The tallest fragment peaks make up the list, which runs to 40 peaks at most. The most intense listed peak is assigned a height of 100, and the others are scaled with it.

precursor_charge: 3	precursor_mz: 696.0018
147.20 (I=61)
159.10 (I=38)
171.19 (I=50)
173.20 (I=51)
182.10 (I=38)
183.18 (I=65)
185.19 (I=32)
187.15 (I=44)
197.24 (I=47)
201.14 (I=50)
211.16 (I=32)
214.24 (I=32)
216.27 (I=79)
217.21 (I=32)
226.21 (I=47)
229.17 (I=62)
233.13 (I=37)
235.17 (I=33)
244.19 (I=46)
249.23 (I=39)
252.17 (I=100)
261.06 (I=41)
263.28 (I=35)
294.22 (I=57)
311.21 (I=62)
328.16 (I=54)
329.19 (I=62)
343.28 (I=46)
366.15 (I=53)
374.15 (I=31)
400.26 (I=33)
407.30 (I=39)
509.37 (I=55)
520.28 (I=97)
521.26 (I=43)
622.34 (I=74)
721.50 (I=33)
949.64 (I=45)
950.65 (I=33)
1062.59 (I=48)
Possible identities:
- NHNPGPLSQFTDEEILM[Oxidation]K - more likely than not
Neutral mass: 2084.984 Da
Fragment ions: [(147.20, "y1"), (252.17, "b2"), (294.22, "y2"), (366.15, "b3"), (407.30, "y3"), (520.28, "b5 or y4")]

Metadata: Derived from Apis mellifera. Recorded for this sample: material: hemocytes; extract: cell-surface tryptic shaving peptides. The peptides result from digestion with trypsin. How were the spectra acquired? On Orbitrap Exploris 240, using HCD. The fragment scans are low resolution (about ±0.5 m/z).